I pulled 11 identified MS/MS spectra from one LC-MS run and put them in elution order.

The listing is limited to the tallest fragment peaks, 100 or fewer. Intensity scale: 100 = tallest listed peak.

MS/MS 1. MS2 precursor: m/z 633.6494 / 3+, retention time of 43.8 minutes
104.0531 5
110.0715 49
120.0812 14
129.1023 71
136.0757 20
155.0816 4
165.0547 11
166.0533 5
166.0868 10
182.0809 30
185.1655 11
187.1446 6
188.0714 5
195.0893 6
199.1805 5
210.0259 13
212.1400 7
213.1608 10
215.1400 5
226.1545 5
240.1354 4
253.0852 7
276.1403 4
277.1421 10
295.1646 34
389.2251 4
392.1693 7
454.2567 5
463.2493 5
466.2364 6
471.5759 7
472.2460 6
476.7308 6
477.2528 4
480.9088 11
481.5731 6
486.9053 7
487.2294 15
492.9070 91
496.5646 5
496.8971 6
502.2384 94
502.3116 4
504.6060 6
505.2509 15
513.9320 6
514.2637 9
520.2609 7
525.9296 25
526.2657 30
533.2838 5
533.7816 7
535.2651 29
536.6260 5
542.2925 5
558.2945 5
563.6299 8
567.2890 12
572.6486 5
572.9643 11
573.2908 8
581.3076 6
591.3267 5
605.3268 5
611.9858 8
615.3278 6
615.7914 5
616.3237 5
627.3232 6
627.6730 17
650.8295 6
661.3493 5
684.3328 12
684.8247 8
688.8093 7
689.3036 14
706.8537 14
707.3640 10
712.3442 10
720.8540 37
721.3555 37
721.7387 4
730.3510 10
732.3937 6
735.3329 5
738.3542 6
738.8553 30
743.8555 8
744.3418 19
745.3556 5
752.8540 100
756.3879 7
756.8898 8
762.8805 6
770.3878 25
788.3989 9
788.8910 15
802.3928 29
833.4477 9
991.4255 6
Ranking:
#1 KM(ox)LKDKFNEC(cam)GHVLY with an M+1 precursor: 99%
Taxon: Homo sapiens
Annotation:
m/z 104.0531: imm. M
m/z 110.0715: imm. H
m/z 120.0812: imm. F
m/z 136.0757: imm. Y
m/z 182.0809: y1
m/z 212.1400: b2-CH4SO
m/z 276.1403: b2
m/z 295.1646: y2
m/z 389.2251: b3
m/z 454.2567: b7 2+
m/z 567.2890: b9-NH3 2+
m/z 611.9858: parent-CH4SO 3+
m/z 615.3278: b5-NH3
m/z 627.3232: parent-H2O 3+
m/z 684.3328: b11 2+
m/z 743.8555: b12-H2O 2+
m/z 744.3418: b12-NH3 2+
m/z 752.8540: b12 2+
m/z 802.3928: b13 2+
m/z 991.4255: y8

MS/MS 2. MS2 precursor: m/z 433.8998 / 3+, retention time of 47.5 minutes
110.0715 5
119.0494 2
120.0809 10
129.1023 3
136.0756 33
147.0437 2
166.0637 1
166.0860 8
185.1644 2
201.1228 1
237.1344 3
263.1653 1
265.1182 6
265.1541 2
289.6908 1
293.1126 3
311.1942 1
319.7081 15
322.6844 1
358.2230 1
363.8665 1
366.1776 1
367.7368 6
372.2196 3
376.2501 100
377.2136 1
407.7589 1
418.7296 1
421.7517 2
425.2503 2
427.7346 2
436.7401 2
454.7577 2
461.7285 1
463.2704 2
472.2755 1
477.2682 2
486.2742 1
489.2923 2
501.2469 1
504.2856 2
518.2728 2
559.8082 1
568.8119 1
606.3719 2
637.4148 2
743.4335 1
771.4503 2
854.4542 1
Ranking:
#1 YEVHHQKLVF: 99%
Taxon: Homo sapiens
Annotation:
m/z 110.0715: imm. H
m/z 120.0809: imm. F
m/z 136.0756: imm. Y
m/z 166.0860: y1
m/z 265.1182: a2
m/z 265.1541: y2
m/z 293.1126: b2
m/z 366.1776: internal-EVH
m/z 454.7577: y7 2+
m/z 461.7285: b7 2+
m/z 518.2728: b8 2+
m/z 559.8082: y9-H2O 2+
m/z 568.8119: y9 2+
m/z 771.4503: y6

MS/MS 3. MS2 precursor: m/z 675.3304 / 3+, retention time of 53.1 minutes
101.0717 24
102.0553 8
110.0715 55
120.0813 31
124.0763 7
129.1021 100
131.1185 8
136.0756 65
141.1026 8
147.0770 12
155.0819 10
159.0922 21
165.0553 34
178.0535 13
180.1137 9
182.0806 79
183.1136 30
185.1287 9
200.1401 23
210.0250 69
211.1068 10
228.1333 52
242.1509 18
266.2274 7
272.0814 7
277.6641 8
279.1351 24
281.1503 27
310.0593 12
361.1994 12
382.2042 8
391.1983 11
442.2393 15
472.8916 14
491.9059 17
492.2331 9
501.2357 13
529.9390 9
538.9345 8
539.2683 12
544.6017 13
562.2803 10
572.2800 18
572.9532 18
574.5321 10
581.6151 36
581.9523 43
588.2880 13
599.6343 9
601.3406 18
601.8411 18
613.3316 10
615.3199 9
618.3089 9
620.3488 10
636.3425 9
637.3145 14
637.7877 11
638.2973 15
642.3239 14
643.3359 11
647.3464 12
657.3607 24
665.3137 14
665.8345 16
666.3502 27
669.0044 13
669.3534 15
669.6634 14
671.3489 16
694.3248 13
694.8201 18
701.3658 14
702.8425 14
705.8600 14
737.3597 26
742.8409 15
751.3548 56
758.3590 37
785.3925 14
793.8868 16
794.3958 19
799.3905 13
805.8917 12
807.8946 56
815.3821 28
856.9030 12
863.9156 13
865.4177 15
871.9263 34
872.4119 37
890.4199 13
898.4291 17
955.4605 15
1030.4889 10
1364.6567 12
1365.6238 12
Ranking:
#1 INWKEHANDQQHIQVY with an M+1 precursor: 99%
Taxon: Homo sapiens
Annotation:
m/z 101.0717: imm. Q
m/z 102.0553: imm. E
m/z 110.0715: imm. H
m/z 136.0756: imm. Y
m/z 159.0922: imm. W
m/z 182.0806: y1
m/z 200.1401: a2
m/z 211.1068: b2-NH3
m/z 228.1333: b2
m/z 281.1503: y2
m/z 391.1983: y3-H2O
m/z 642.3239: y5-NH3
m/z 669.0044: parent-H2O 3+
m/z 671.3489: b5
m/z 742.8409: b12-NH3 2+
m/z 751.3548: b12 2+
m/z 799.3905: b13-NH3 2+
m/z 807.8946: b13 2+
m/z 871.9263: b14 2+
m/z 898.4291: y14 2+
m/z 955.4605: y15 2+
m/z 1030.4889: y8
m/z 1364.6567: b11

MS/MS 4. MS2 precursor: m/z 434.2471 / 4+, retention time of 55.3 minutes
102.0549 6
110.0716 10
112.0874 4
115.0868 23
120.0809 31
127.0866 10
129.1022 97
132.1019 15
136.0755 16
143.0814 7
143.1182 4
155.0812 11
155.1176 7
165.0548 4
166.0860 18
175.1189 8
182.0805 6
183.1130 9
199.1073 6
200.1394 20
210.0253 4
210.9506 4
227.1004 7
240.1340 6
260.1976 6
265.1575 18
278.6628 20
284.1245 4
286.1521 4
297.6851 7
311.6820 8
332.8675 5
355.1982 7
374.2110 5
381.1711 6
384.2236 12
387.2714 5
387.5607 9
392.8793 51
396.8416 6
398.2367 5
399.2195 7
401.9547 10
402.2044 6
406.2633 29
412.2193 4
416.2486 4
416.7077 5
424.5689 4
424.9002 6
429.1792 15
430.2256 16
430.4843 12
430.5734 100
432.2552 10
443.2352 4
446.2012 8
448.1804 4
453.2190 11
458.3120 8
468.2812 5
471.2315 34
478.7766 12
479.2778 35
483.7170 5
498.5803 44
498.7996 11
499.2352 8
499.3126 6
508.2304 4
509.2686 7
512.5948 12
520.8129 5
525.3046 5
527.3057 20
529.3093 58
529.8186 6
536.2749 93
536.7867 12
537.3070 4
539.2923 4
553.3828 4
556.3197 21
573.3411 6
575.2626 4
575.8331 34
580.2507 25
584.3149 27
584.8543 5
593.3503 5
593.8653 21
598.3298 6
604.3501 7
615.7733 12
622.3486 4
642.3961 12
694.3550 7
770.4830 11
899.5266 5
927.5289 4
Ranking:
#1 ERQGLPGPEKLPGSLR: 99%
Taxon: Homo sapiens
Annotation:
m/z 102.0549: a1
m/z 112.0874: imm. R-NH3
m/z 175.1189: y1
m/z 265.1575: y5 2+
m/z 284.1245: internal-GPE
m/z 286.1521: b2
m/z 332.8675: y9 3+
m/z 355.1982: internal-PEK
m/z 384.2236: y11 3+
m/z 412.2193: internal-GPEK
m/z 432.2552: y4
m/z 443.2352: a4
m/z 453.2190: b4-H2O
m/z 468.2812: internal-PEKL
m/z 471.2315: b4
m/z 498.7996: y9 2+
m/z 509.2686: internal-PGPEK
m/z 527.3057: y10 2+
m/z 529.3093: y5
m/z 556.3197: a5
m/z 575.8331: y11 2+
m/z 584.3149: b5
m/z 642.3961: y6
m/z 770.4830: y7
m/z 899.5266: y8

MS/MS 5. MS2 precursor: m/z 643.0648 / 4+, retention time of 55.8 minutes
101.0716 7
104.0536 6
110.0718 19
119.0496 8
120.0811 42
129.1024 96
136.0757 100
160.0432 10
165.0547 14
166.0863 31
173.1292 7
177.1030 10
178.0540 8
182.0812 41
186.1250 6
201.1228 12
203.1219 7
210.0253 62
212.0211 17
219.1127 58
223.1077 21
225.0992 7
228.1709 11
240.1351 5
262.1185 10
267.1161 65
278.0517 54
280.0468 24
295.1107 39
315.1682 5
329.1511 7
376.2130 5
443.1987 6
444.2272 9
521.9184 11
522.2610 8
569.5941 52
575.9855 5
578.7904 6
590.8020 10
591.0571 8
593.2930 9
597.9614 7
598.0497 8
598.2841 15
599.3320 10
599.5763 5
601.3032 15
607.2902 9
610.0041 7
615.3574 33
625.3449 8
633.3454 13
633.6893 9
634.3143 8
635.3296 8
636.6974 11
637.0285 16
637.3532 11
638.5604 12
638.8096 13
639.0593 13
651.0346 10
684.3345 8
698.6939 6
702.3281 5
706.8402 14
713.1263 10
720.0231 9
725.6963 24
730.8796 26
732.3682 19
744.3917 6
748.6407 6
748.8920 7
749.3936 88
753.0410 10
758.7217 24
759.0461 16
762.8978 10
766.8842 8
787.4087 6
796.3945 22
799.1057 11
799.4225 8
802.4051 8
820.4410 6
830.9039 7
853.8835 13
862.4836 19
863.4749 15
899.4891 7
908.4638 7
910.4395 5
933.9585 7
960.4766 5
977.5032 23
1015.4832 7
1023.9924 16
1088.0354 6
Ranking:
#1 YMVKSGLEEKSDSHDIPRVSQY with an M+1 precursor: 99%
Taxon: Homo sapiens
Annotation:
m/z 101.0716: imm. Q
m/z 104.0536: imm. M
m/z 110.0718: imm. H
m/z 136.0757: imm. Y
m/z 182.0812: y1
m/z 267.1161: a2
m/z 295.1107: b2
m/z 315.1682: internal-VSQ
m/z 569.5941: b15 3+
m/z 601.3032: y10 2+
m/z 607.2902: b16 3+
m/z 638.5604: parent-NH3 4+
m/z 638.8096: parent-NH3 4+ M+1
m/z 639.0593: parent-NH3 4+ M+2
m/z 684.3345: b12 2+
m/z 702.3281: y12 2+
m/z 725.6963: y19 3+
m/z 732.3682: y6-NH3
m/z 749.3936: y6
m/z 758.7217: y20 3+
m/z 796.3945: b21 3+
m/z 802.4051: y21 3+
m/z 830.9039: y14 2+
m/z 853.8835: b15 2+
m/z 862.4836: y7
m/z 908.4638: b8
m/z 910.4395: b16 2+
m/z 960.4766: y8-NH3
m/z 977.5032: y8
m/z 1015.4832: y18-NH3 2+
m/z 1023.9924: y18 2+
m/z 1088.0354: y19 2+

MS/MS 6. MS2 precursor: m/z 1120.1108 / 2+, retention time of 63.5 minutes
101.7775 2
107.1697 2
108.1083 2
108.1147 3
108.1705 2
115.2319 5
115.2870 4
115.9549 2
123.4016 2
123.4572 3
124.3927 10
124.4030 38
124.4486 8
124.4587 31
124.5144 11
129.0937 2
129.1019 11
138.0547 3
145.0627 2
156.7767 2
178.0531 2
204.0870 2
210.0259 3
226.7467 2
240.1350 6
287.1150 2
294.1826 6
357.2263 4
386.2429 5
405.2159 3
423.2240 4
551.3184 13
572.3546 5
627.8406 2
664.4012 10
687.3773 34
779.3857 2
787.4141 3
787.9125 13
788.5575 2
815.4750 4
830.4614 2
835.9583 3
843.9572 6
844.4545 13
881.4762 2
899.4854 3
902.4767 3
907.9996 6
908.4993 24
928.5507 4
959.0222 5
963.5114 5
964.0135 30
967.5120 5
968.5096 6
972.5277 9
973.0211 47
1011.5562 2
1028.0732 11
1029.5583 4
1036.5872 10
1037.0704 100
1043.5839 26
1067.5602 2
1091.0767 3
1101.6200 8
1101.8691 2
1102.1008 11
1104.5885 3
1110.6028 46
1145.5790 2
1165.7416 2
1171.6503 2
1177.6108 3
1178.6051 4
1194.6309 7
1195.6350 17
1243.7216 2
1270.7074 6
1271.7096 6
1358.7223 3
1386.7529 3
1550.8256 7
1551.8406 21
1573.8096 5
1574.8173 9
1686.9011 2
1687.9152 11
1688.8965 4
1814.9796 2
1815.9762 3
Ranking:
#1 ISRSKDKLDQVSSEIKEKF with an M+2 precursor: 99%
Taxon: Homo sapiens
Annotation:
m/z 294.1826: y2
m/z 357.2263: b3
m/z 386.2429: internal-KEK
m/z 405.2159: y3-H2O
m/z 423.2240: y3
m/z 551.3184: y4
m/z 572.3546: b5
m/z 664.4012: y5
m/z 687.3773: b6
m/z 787.4141: b14 2+
m/z 787.9125: b14 2+ M+1
m/z 815.4750: b7
m/z 843.9572: b15 2+
m/z 844.4545: b15 2+ M+1
m/z 899.4854: b16-NH3 2+
m/z 907.9996: b16 2+
m/z 908.4993: b16 2+ M+1
m/z 928.5507: b8
m/z 963.5114: b17-H2O 2+
m/z 964.0135: b17-NH3 2+
m/z 967.5120: y8
m/z 968.5096: y8 M+1
m/z 972.5277: b17 2+
m/z 973.0211: b17 2+ M+1
m/z 1028.0732: b18-NH3 2+
m/z 1036.5872: b18 2+
m/z 1043.5839: b9
m/z 1110.6028: parent-NH3 2+
m/z 1171.6503: b10
m/z 1177.6108: y10-NH3
m/z 1178.6051: y10-NH3 M+1
m/z 1194.6309: y10
m/z 1195.6350: y10 M+1
m/z 1270.7074: b11
m/z 1271.7096: b11 M+1
m/z 1550.8256: y13
m/z 1551.8406: y13 M+1
m/z 1573.8096: b14
m/z 1574.8173: b14 M+1
m/z 1686.9011: b15
m/z 1687.9152: b15 M+1
m/z 1814.9796: b16
m/z 1815.9762: b16 M+1

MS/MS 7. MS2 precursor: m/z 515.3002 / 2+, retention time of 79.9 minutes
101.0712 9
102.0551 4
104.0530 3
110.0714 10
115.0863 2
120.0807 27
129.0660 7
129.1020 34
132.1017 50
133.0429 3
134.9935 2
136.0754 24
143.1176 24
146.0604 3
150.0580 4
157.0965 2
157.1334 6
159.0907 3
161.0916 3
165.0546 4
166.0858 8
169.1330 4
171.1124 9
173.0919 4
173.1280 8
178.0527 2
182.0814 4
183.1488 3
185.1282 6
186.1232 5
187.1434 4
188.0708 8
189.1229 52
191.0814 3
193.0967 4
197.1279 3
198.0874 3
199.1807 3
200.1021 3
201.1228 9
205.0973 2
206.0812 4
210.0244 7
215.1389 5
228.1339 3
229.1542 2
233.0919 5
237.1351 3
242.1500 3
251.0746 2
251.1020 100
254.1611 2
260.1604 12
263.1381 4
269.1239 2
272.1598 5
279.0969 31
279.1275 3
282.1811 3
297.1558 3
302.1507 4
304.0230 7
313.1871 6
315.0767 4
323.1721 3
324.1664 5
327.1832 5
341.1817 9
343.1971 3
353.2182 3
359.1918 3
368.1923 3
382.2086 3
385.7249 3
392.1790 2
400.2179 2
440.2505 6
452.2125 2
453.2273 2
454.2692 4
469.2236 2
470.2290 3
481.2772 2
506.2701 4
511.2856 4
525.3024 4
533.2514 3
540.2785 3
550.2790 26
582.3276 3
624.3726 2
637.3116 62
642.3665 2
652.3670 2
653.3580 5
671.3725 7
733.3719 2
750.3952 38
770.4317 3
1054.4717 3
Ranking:
#1 IAQSVTAVAGL: 99%
Taxon: Homo sapiens
Annotation:
m/z 101.0712: imm. Q
m/z 132.1017: y1
m/z 157.1334: a2
m/z 171.1124: y2-H2O
m/z 185.1282: b2
m/z 189.1229: y2
m/z 242.1500: y3-H2O
m/z 260.1604: y3
m/z 313.1871: b3
m/z 382.2086: b4-H2O
m/z 400.2179: b4
m/z 481.2772: b5-H2O
m/z 582.3276: b6-H2O
m/z 653.3580: b7-H2O
m/z 671.3725: b7

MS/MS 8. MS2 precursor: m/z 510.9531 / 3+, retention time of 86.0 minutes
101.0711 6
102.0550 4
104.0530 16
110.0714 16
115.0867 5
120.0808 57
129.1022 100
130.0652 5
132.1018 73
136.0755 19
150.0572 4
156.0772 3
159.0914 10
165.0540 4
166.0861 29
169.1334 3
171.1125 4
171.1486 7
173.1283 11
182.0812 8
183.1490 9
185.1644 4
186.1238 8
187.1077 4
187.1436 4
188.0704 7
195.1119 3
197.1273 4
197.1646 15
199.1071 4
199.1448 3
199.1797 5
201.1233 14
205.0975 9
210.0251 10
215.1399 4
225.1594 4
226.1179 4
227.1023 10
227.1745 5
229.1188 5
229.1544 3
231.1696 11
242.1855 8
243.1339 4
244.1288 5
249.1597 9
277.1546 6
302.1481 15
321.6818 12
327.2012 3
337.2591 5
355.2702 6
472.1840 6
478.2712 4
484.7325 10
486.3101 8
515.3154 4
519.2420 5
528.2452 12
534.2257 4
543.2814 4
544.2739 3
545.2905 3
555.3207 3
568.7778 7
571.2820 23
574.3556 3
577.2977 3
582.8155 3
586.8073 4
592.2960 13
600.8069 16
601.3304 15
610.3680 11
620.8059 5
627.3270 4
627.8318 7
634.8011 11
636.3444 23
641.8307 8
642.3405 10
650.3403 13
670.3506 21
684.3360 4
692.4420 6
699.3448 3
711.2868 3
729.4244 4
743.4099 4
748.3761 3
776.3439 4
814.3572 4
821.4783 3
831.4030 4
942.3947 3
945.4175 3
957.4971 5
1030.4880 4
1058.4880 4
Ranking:
#1 KILMDKPEMNVVL with an M+1 precursor: 99%
Taxon: Homo sapiens
Annotation:
m/z 102.0550: imm. E
m/z 104.0530: imm. M
m/z 132.1018: y1
m/z 169.1334: b3-H2O 2+
m/z 225.1594: b2-NH3
m/z 231.1696: y2
m/z 242.1855: b2
m/z 337.2591: b3-H2O
m/z 355.2702: b3
m/z 472.1840: internal-PEMN
m/z 478.2712: b8 2+
m/z 486.3101: b4
m/z 592.2960: b10-NH3 2+
m/z 600.8069: b10 2+
m/z 601.3304: b5
m/z 641.8307: b11-NH3 2+
m/z 650.3403: b11 2+
m/z 729.4244: b6

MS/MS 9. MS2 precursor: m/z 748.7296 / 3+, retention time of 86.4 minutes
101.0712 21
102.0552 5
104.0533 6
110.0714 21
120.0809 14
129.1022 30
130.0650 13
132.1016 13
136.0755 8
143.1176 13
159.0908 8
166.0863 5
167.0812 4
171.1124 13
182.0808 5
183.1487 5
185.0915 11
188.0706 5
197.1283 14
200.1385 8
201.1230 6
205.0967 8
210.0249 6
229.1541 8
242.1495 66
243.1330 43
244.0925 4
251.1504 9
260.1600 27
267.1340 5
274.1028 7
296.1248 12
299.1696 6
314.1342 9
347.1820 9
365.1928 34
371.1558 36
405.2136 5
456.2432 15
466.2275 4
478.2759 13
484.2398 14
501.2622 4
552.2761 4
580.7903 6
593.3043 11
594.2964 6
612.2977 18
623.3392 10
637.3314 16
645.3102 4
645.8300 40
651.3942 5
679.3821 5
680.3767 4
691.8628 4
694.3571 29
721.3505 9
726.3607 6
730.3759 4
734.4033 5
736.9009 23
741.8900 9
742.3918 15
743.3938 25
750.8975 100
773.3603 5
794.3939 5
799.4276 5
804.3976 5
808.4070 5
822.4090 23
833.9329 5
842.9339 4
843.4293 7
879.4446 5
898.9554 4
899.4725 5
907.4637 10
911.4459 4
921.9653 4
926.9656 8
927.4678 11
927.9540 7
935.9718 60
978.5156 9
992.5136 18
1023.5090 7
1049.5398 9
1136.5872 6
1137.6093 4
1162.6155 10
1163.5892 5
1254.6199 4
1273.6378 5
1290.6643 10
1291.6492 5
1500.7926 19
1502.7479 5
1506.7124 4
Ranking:
#1 NLHLDQTPSRQPIPSEGLQL with an M+1 precursor: 99%
Taxon: Homo sapiens
Annotation:
m/z 101.0712: imm. Q
m/z 102.0552: imm. E
m/z 110.0714: imm. H
m/z 132.1016: y1
m/z 143.1176: internal-GL-CO
m/z 167.0812: internal-PS-H2O
m/z 171.1124: internal-GL
m/z 185.0915: internal-PS
m/z 200.1385: a2
m/z 242.1495: y2-H2O
m/z 243.1330: y2-NH3
m/z 244.0925: internal-DQ
m/z 251.1504: internal-LH
m/z 260.1600: y2
m/z 274.1028: internal-SEG
m/z 296.1248: internal-PSE-H2O
m/z 299.1696: internal-GLQ
m/z 314.1342: internal-PSE
m/z 347.1820: b3-H2O
m/z 365.1928: b3
m/z 371.1558: internal-PSEG
m/z 478.2759: b4
m/z 484.2398: internal-PSEGL
m/z 593.3043: b5
m/z 612.2977: internal-PSEGLQ
m/z 645.8300: b11 2+
m/z 694.3571: b12 2+
m/z 726.3607: y7-NH3
m/z 741.8900: b13-H2O 2+
m/z 742.3918: parent-H2O 3+
m/z 743.3938: y7
m/z 750.8975: b13 2+
m/z 799.4276: b14 2+
m/z 804.3976: b7-H2O
m/z 822.4090: b7
m/z 833.9329: b15-H2O 2+
m/z 842.9339: b15 2+
m/z 843.4293: b15 2+ M+1
m/z 898.9554: b16-NH3 2+
m/z 907.4637: b16 2+
m/z 926.9656: b17-H2O 2+
m/z 927.4678: b17-NH3 2+
m/z 935.9718: b17 2+
m/z 992.5136: b18 2+
m/z 1273.6378: b11-NH3
m/z 1290.6643: b11
m/z 1500.7926: b13

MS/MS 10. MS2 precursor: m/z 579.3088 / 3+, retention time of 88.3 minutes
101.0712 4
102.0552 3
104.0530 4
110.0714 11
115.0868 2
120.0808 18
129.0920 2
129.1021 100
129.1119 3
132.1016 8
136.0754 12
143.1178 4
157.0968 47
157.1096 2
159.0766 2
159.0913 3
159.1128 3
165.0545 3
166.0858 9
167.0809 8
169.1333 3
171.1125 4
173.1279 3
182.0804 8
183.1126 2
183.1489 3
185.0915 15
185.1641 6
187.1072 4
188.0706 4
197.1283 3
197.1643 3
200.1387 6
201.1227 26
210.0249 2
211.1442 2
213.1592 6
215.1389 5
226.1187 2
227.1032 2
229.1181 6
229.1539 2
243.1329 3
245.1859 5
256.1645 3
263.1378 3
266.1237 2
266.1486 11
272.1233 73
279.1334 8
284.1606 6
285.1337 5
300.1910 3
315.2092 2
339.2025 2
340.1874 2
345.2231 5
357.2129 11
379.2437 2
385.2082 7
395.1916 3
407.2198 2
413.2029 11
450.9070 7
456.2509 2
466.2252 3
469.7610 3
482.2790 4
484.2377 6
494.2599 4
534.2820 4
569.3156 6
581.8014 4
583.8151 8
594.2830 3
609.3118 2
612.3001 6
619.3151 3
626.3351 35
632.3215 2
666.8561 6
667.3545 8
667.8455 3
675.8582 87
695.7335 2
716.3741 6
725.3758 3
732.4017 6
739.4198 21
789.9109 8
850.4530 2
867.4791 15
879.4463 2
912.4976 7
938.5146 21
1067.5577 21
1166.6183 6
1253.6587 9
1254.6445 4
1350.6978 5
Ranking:
#1 GVDLPSVEAQLGSHRGL with an M+1 precursor: 99%
Taxon: Homo sapiens
Annotation:
m/z 101.0712: imm. Q
m/z 102.0552: imm. E
m/z 110.0714: imm. H
m/z 129.1021: a2
m/z 129.1119: imm. R
m/z 132.1016: y1
m/z 157.0968: b2
m/z 159.1128: internal-SV-CO
m/z 167.0809: internal-PS-H2O
m/z 171.1125: y2-H2O
m/z 183.1489: internal-LP-CO
m/z 185.0915: internal-PS
m/z 187.1072: internal-SV
m/z 201.1227: internal-DL-CO
m/z 211.1442: internal-LP
m/z 229.1181: internal-DL
m/z 266.1486: internal-PSV-H2O
m/z 272.1233: b3
m/z 284.1606: internal-PSV
m/z 345.2231: y3
m/z 357.2129: a4
m/z 385.2082: b4
m/z 413.2029: internal-DLPS
m/z 469.7610: y9 2+
m/z 482.2790: y4
m/z 484.2377: internal-PSVEA
m/z 534.2820: y10 2+
m/z 569.3156: y5
m/z 583.8151: y11 2+
m/z 609.3118: y6-NH3
m/z 612.3001: internal-PSVEAQ
m/z 626.3351: y6
m/z 666.8561: y13-H2O 2+
m/z 667.3545: y13-H2O 2+ M+1
m/z 675.8582: y13 2+
m/z 732.4017: y14 2+
m/z 739.4198: y7
m/z 789.9109: y15 2+
m/z 850.4530: y8-NH3
m/z 867.4791: y8
m/z 938.5146: y9
m/z 1067.5577: y10
m/z 1350.6978: y13

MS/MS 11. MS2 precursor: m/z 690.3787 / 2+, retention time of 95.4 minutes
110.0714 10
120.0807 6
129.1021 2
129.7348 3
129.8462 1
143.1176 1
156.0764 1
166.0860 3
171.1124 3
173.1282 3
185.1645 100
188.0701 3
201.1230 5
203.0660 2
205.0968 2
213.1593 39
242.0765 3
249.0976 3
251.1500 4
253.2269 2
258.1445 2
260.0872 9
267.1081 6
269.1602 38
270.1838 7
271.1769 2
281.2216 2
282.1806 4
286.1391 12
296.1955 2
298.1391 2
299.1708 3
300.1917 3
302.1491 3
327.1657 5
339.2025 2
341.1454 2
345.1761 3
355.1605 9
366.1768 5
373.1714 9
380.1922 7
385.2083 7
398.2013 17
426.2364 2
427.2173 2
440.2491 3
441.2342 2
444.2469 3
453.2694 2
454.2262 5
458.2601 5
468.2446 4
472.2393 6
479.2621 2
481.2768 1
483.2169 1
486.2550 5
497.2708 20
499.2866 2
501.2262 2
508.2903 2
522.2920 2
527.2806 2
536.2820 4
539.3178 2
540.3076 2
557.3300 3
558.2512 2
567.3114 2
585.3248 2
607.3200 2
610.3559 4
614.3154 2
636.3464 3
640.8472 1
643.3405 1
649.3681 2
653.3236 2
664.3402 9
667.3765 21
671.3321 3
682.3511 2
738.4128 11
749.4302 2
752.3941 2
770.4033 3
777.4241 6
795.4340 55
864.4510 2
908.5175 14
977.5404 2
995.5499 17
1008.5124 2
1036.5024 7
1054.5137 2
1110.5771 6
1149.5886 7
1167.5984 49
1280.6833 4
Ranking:
#1 VLGDSLGAGIVEHL: 99%
Taxon: Homo sapiens
Annotation:
m/z 110.0714: imm. H
m/z 143.1176: internal-LG-CO
m/z 171.1124: internal-LG
m/z 173.1282: internal-SL-CO
m/z 185.1645: a2
m/z 201.1230: internal-SL
m/z 203.0660: internal-DS
m/z 213.1593: b2
m/z 242.0765: internal-GDS-H2O
m/z 249.0976: internal-EH-H2O
m/z 251.1500: y2-H2O
m/z 258.1445: internal-SLG
m/z 260.0872: internal-GDS
m/z 267.1081: internal-EH
m/z 269.1602: y2
m/z 270.1838: b3
m/z 286.1391: internal-LGD
m/z 299.1708: internal-LGAG
m/z 366.1768: internal-VEH
m/z 373.1714: internal-LGDS
m/z 380.1922: y3-H2O
m/z 385.2083: b4
m/z 398.2013: y3
m/z 444.2469: a5
m/z 454.2262: b5-H2O
m/z 472.2393: b5
m/z 479.2621: y4-H2O
m/z 497.2708: y4
m/z 557.3300: a6
m/z 567.3114: b6-H2O
m/z 585.3248: b6
m/z 610.3559: y5
m/z 640.8472: y13 2+
m/z 649.3681: y6-H2O
m/z 667.3765: y6
m/z 738.4128: y7
m/z 752.3941: b9-H2O
m/z 770.4033: b9
m/z 777.4241: y8-H2O
m/z 795.4340: y8
m/z 908.5175: y9
m/z 977.5404: y10-H2O
m/z 995.5499: y10
m/z 1110.5771: y11
m/z 1149.5886: y12-H2O
m/z 1167.5984: y12
m/z 1280.6833: y13

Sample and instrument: organism=Homo sapiens. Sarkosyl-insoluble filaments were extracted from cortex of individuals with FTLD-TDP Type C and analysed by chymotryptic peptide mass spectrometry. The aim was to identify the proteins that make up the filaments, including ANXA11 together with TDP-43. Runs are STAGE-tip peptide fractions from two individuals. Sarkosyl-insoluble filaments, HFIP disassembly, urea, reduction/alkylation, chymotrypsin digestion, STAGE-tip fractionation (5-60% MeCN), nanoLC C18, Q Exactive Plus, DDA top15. Sample conditions: material: prefrontal cortex, sarkosyl-insoluble filament extract; clinical group: FTLD-TDP type C; extract: sarkosyl-insoluble, chymotrypsin digest; fraction: 4. Proteolysis: chymotrypsin. Instrument used: Q Exactive Plus. Fragmentation used: HCD.